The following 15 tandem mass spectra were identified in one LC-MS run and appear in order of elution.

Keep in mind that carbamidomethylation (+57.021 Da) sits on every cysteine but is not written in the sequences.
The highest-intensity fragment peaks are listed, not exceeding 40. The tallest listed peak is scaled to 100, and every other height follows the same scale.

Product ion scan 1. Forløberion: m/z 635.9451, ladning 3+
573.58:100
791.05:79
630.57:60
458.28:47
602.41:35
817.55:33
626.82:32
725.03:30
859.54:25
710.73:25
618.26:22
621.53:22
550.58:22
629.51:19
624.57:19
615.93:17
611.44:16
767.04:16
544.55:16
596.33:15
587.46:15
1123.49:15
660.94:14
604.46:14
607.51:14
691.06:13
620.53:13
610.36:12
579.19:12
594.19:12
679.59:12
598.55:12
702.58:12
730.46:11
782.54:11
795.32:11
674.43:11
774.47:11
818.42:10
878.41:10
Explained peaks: 458.28 = y4+, 573.58 = y5+, 674.43 = y6+, 791.05 = y14++, 859.54 = y15++, 725.03 = b13++
Proposed peptide: TSHCSMREVSGTDPEGR
Confidence: probable, 90%
Not ruled out: none in contention
Precursor error: +1.6 ppm; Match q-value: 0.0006; Order not shown by the fragments: T1-S2, C4-G11, P14-R17

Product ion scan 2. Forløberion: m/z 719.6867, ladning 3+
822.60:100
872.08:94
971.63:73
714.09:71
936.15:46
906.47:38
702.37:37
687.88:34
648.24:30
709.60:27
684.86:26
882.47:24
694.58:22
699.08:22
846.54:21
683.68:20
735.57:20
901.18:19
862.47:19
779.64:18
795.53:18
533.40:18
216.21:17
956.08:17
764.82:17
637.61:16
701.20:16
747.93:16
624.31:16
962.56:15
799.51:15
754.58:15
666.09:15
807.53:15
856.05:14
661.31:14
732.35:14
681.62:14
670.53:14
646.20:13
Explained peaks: 709.60 = y6+, 533.40 = y9++, 735.57 = y13++, 822.60 = y15++, 872.08 = y16++, 936.15 = y17++, 971.63 = y18++, 862.47 = b9+, 846.54 = b16++, 216.21 = b2+ or y2-H2O+, 648.24 = y11++ or y18+++, 962.56 = b18++ or y18-H2O++, 714.09 = prec-H2O+++
Proposed peptide: SQAKVSSSSTETRVNEMTSK
Confidence: confident, 99%
Not ruled out: none in contention
Precursor error: +0.2 ppm; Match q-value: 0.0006; Order not shown by the fragments: S1-Q2, T10-E11, T12-V14, N15-E16, M17-K20

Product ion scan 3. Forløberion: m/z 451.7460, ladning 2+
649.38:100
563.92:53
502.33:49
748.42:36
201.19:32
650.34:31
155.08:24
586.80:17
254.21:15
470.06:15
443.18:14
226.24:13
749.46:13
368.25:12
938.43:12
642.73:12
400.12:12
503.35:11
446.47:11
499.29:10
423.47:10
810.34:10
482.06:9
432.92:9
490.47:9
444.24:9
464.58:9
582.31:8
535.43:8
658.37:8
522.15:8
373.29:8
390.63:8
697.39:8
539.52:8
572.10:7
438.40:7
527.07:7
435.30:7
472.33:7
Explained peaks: 502.33 = y5+, 649.38 = y6+, 748.42 = y7+, 423.47 = y8++, 155.08 = b2+, 254.21 = b3+, 226.24 = a3+, 373.29 = a4+, 503.35 = y5+ isotope, 650.34 = y6+ isotope, 749.46 = y7+ isotope
Proposed peptide: GPVFGQAAR
Confidence: confident, 98%
Not ruled out: none in contention
Precursor error: +0.5 ppm; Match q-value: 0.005; Order not shown by the fragments: G5-R9

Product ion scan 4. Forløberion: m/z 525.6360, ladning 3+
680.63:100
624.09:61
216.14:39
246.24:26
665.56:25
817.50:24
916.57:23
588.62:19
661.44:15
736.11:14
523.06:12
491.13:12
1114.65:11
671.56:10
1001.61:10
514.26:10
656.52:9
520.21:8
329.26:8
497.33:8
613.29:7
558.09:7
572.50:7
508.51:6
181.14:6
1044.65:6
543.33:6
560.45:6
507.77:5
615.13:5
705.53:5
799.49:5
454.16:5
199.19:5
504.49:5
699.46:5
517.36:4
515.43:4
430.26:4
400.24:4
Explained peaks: 246.24 = y2+, 181.14 = y3++, 560.45 = y5+, 661.44 = y6+, 817.50 = y8+, 916.57 = y9+, 1044.65 = y10+, 523.06 = y10++, 588.62 = y11++, 624.09 = y12++, 680.63 = y13++, 454.16 = y13+++, 216.14 = b2+, 329.26 = b3+, 400.24 = b4+, 508.51 = b10++, 665.56 = b13++, 543.33 = y5-NH3+, 799.49 = y8-H2O+, 671.56 = y13-H2O++, 199.19 = b2-NH3+, 514.26 = b5-NH3+, 656.52 = b13-H2O++, 515.43 = b5-NH3+ isotope
Proposed peptide: SQIAMKVGVTAKDVK
Confidence: confident, 99%
Not ruled out: none in contention
Precursor error: +0.0 ppm; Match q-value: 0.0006; Order not shown by the fragments: S1-Q2, G8-V9, A11-K12, V14-K15

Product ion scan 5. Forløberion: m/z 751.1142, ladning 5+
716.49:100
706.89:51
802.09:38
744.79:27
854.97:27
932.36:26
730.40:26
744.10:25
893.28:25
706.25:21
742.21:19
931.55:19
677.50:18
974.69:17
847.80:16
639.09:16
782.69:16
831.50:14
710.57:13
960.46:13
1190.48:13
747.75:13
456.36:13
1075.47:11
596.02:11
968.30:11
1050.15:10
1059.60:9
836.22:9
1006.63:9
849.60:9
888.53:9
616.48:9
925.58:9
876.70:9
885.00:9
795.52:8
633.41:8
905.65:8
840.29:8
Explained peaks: 677.50 = y16+++, 782.69 = y19+++, 854.97 = y21+++, 931.55 = y23+++, 456.36 = b4+, 616.48 = b5+, 730.40 = b6+, 831.50 = b7+, 960.46 = b8+, 1075.47 = b9+, 1190.48 = b10+, 596.02 = b10++, 1006.63 = y16-H2O++, 893.28 = y22+++ or y14++, 747.75 = prec-H2O^5
Proposed peptide: SRLVCNTEDDCGDLSDEAECENERPPPCRDR
Confidence: probable, 90%
Not ruled out: none in contention
Precursor error: -0.4 ppm; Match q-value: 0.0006; Order not shown by the fragments: S1-V4, C11-G12, D13-S15, D16-R31

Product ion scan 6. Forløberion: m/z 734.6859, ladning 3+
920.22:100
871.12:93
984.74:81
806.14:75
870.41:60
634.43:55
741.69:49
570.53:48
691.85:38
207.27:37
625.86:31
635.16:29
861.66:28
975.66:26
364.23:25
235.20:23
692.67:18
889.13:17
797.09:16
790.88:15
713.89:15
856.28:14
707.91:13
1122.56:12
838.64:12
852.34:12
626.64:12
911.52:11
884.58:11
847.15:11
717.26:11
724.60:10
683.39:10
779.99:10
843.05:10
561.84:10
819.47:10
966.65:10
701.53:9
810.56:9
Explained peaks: 570.53 = y10++, 634.43 = y11++, 691.85 = y12++, 741.69 = y13++, 806.14 = y14++, 870.41 = y15++, 920.22 = y16++, 984.74 = y17++, 235.20 = b2+, 364.23 = b3+, 1122.56 = y10-NH3+, 797.09 = y14-H2O++, 861.66 = y15-H2O++, 975.66 = y17-H2O++, 207.27 = a2+
Proposed peptide: SFEVEEVDQPPNSSTPQRR
Confidence: probable, 90%
Not ruled out: none in contention
Precursor error: +0.4 ppm; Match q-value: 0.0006; Order not shown by the fragments: S1-F2, P10-R19

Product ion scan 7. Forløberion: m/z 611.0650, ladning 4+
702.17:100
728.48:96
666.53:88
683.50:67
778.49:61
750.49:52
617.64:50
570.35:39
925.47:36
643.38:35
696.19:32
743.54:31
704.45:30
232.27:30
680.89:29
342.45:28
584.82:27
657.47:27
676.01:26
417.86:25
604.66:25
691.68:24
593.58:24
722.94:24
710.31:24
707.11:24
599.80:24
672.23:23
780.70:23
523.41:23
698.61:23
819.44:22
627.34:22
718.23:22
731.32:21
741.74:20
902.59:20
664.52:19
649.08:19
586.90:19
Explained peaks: 683.50 = y6+, 342.45 = y6++, 925.47 = y8+, 698.61 = y12++, 704.45 = y18+++, 728.48 = y19+++, 232.27 = a2+
Proposed peptide: CVAGTENWQRVNTEIPVKSPR
Confidence: probable, 90%
Not ruled out: none in contention
Precursor error: +1.1 ppm; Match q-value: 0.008; Order not shown by the fragments: C1-V2, G4-Q9, R10-T13, E14-I15, P16-R21

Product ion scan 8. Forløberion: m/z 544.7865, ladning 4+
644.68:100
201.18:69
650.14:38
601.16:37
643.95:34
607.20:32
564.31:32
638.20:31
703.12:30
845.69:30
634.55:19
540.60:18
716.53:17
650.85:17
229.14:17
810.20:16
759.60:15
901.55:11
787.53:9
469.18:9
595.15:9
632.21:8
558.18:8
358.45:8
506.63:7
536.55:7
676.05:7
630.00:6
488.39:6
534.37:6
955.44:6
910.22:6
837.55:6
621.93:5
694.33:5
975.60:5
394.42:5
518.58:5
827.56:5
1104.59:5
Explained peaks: 716.53 = y6+, 787.53 = y7+, 394.42 = y7++, 975.60 = y9+, 488.39 = y9++, 1104.59 = y10+, 634.55 = y11++, 703.12 = y12++, 759.60 = y13++, 506.63 = y13+++, 810.20 = y14++, 845.69 = y15++, 564.31 = y15+++, 910.22 = y16++, 607.20 = y16+++, 650.14 = y17+++, 229.14 = b2+, 558.18 = b5+, 601.16 = b10++, 644.68 = b11++, 201.18 = a2+, 469.18 = b4-H2O+ or y12+++
Proposed peptide: DLEEATLHYESTAATLRKK
Confidence: confident, 99%
Not ruled out: none in contention
Precursor error: -0.1 ppm; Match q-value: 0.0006; Order not shown by the fragments: D1-L2, A14-K19

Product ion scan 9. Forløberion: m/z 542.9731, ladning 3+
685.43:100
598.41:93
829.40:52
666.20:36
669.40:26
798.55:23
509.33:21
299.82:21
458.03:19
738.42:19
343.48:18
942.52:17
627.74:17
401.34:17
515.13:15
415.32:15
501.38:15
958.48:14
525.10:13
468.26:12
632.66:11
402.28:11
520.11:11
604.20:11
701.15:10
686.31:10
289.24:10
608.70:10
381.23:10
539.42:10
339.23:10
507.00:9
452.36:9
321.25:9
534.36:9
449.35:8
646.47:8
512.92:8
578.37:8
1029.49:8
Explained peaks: 289.24 = y3+, 402.28 = y4+, 501.38 = y5+, 598.41 = y6+, 299.82 = y6++, 685.43 = y7+, 343.48 = y7++, 798.55 = y8+, 958.48 = y9+, 339.23 = b3+, 509.33 = b5+, 669.40 = b6+, 829.40 = b7+, 415.32 = b7++, 942.52 = b8+, 1029.49 = b9+, 515.13 = b9++, 321.25 = b3-H2O+, 686.31 = y7+ isotope
Proposed peptide: KPIGLCCISPVLAAK
Confidence: confident, 99%
Not ruled out: none in contention
Precursor error: -1.4 ppm; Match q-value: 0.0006; Order not shown by the fragments: K1-I3, G4-L5, A13-K15

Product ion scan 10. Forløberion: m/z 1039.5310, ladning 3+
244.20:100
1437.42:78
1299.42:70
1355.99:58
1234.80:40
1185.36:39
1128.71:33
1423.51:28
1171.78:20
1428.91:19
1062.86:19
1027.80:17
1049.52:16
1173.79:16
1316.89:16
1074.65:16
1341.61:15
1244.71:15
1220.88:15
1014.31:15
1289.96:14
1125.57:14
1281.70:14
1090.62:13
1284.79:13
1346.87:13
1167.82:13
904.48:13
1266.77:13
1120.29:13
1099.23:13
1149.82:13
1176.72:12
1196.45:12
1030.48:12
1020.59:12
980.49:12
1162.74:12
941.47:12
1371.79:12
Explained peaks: 244.20 = y2+, 904.48 = b8+, 1074.65 = b10+, 1173.79 = b11+, 1244.71 = b12+, 1027.80 = b21++, 1128.71 = b23++, 1185.36 = b24++, 1234.80 = b25++, 1299.42 = b26++, 1355.99 = b27++, 1437.42 = b28++, 1346.87 = b27-H2O++
Proposed peptide: LKKEGGQYGLVAACAAGGQGHAMLVELYPQ
Confidence: probable, 90%
Not ruled out: none in contention
Precursor error: +4.1 ppm; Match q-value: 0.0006; Order not shown by the fragments: L1-Y8, G9-L10, A13-H21, A22-M23, P29-Q30

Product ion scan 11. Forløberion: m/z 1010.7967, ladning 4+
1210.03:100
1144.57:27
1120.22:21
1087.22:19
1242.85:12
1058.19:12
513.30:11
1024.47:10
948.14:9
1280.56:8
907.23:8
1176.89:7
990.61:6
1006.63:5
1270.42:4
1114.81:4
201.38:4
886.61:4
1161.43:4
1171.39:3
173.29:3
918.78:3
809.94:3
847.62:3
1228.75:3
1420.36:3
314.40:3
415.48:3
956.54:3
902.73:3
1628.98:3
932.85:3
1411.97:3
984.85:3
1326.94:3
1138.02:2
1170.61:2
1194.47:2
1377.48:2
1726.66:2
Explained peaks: 1024.47 = y9+, 513.30 = y9++, 1170.61 = y21++, 1270.42 = y23++, 1326.94 = y24++, 1377.48 = y25++, 918.78 = y25+++, 1120.22 = y31+++, 415.48 = b4+, 1411.97 = y26-H2O++, 1228.75 = b24-H2O++, 173.29 = a2+
Proposed peptide: TVLTPVATSTTQSTLLSPTESTEQIASRDERIAVPAIR
Confidence: probable, 90%
Not ruled out: none in contention
Precursor error: +3.5 ppm; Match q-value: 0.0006; Order not shown by the fragments: T1-T4, P5-A7, T8-S13, L16-S17, P18-D29, E30-R38

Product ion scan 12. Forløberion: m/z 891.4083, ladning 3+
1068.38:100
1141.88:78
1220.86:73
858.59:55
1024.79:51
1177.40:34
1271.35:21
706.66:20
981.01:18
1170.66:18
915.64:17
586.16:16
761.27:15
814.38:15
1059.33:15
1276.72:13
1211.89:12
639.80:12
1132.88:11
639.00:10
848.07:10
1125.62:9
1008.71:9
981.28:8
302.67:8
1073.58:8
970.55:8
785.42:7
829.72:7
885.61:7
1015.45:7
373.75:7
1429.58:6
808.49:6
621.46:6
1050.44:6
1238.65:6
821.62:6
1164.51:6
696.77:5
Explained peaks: 821.62 = y7+, 1276.72 = y11+, 639.00 = y11++, 696.77 = y12++, 761.27 = y13++, 829.72 = y14++, 915.64 = y16++, 981.01 = y17++, 1024.79 = y18++, 1068.38 = y19++, 1141.88 = y20++, 1177.40 = y21++, 785.42 = y21+++, 1220.86 = y22++, 814.38 = y22+++, 1271.35 = y23++, 848.07 = y23+++, 1015.45 = b10+, 706.66 = y6+ or y19-H2O+++, 1059.33 = y19-H2O++ or y19-NH3++, 1132.88 = y20-H2O++ or y20-NH3++, 1211.89 = y22-H2O++ or y22-NH3++, 885.61 = prec-H2O+++
Proposed peptide: MTSAFSSMDGHEDGRELDFSALLR
Confidence: confident, 99%
Not ruled out: none in contention
Precursor error: +0.9 ppm; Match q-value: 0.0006; Order not shown by the fragments: D9-G10, G14-L17, D18-R24

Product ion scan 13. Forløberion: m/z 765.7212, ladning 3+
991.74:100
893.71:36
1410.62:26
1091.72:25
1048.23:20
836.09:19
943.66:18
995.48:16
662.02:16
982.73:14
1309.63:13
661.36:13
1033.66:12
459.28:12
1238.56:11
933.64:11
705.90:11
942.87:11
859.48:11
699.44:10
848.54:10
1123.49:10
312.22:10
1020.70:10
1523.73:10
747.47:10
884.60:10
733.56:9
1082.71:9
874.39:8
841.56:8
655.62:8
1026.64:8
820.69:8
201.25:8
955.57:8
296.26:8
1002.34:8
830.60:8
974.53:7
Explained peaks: 848.54 = y8+, 995.48 = y9+, 1123.49 = y10+, 1238.56 = y11+, 1309.63 = y12+, 1410.62 = y13+, 705.90 = y13++, 1523.73 = y14+, 836.09 = y15++, 893.71 = y16++, 942.87 = y17++, 991.74 = y18++, 661.36 = y18+++, 1048.23 = y19++, 1091.72 = y20++, 201.25 = b2+, 884.60 = y16-H2O++, 1082.71 = y20-H2O++, 296.26 = b3-H2O+, 655.62 = y12++ or y18-H2O+++
Proposed peptide: ISLPVDFITADKFDENANTGK
Confidence: confident, 99%
Not ruled out: none in contention
Precursor error: -0.6 ppm; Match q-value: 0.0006; Order not shown by the fragments: D14-K21

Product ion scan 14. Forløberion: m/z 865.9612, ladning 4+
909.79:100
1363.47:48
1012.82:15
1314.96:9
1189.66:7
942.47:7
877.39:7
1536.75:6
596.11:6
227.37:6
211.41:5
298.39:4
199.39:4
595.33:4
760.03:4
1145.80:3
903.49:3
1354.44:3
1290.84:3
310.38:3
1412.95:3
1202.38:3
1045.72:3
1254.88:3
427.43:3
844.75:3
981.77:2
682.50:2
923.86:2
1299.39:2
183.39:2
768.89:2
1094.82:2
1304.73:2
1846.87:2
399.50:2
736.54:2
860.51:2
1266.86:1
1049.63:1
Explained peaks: 1189.66 = y11+, 595.33 = y11++, 1304.73 = y12+, 1536.75 = y14+, 981.77 = y17++, 1045.72 = y18++, 1145.80 = y20++, 1202.38 = y21++, 844.75 = y22+++, 1314.96 = y23++, 1412.95 = y25++, 942.47 = y25+++, 227.37 = b2+, 298.39 = b3+, 427.43 = b4+, 1254.88 = b12-H2O+, 199.39 = a2+, 1363.47 = y24++ or b24++
Proposed peptide: LLAEPLVPPQLTVKDFYMTDPISRASQTMAK
Confidence: confident, 99%
Not ruled out: none in contention
Precursor error: +0.3 ppm; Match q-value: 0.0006; Order not shown by the fragments: P5-L6, V7-P8, T12-V13, D15-Y17, M18-T19, P21-K31

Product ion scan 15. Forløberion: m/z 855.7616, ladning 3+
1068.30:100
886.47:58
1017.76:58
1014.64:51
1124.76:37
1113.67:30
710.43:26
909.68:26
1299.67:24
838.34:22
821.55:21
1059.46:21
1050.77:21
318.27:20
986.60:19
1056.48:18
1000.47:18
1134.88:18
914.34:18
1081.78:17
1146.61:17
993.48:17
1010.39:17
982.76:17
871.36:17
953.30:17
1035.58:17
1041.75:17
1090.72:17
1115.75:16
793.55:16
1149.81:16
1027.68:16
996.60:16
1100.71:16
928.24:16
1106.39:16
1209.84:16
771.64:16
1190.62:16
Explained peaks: 886.47 = y8+, 1014.64 = y9+, 1113.67 = y10+, 1299.67 = y11+, 909.68 = y15++, 1017.76 = y17++, 1068.30 = y18++, 1124.76 = y19++, 318.27 = b3+, 996.60 = y9-H2O+, 1115.75 = y19-H2O++
Proposed peptide: LGFLTSEQFDQWVKPEDMLGPK
Confidence: confident, 99%
Not ruled out: none in contention
Precursor error: +0.3 ppm; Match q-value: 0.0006; Order not shown by the fragments: L1-F3, S6-E7, Q8-Q11, P15-K22

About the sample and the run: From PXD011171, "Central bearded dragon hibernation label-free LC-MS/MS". Taxon: Pogona vitticeps. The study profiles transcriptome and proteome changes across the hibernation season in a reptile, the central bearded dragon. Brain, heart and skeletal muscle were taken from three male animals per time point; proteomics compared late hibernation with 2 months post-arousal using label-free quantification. Tissue homogenized in RIPA buffer with protease inhibitors, trypsin digestion, nanoLC C18 60 min gradient, Orbitrap Fusion Lumos positive DDA, HCD with ion-trap MS2, label-free quantification, Mascot search. Protease for the digest: trypsin. Acquired on Orbitrap Fusion Lumos. Fragment m/z values are accurate only to about 0.5.